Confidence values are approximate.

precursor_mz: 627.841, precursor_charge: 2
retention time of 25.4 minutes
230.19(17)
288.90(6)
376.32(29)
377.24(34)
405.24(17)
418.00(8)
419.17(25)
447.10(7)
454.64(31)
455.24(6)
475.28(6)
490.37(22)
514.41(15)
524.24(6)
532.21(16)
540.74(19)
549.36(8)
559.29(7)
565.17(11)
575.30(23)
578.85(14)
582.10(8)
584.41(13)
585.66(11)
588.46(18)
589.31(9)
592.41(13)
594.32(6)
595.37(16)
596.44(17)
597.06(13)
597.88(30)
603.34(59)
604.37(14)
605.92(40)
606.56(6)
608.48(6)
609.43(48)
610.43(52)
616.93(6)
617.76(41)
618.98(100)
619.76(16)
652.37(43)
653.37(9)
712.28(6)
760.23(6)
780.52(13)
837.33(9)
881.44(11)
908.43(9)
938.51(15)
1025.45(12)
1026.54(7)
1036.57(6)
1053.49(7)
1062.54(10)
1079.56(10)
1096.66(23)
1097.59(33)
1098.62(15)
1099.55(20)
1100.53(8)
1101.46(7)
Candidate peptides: {"[TMT6plex]-SGTQPHAATR": "99%"}
PTMs: a TMT 6/10/11-plex tag on the N-terminus
Intensity explained: 31%
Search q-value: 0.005
Protein: Ras-responsive element-binding protein 1 (RREB1, Q92766)
Residues: 567-576
Neutral mass: 1253.667 Da
Residues the ladder does not order: P5-H6, T9-R10
Peak identities: {"prec-H2O++": 618.98, "b4": 603.34, "y6": 652.37, "a4": 575.30, "b8++": 490.37, "y9": 938.51, "b4 iso1": 604.37, "y7": 780.52, "y8": 881.44, "b9-H2O": 1062.54, "y6 iso1": 653.37, "b6": 837.33, "b7": 908.43, "y4": 418.00, "a3": 447.10, "b3": 475.28}

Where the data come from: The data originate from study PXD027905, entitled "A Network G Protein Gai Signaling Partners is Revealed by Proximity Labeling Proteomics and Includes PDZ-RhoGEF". Derived from Homo sapiens. For digestion, trypsin was used. Spectra from Orbitrap Fusion, fragmentation method CID. MS2 resolution: low (0.5 m/z tolerance).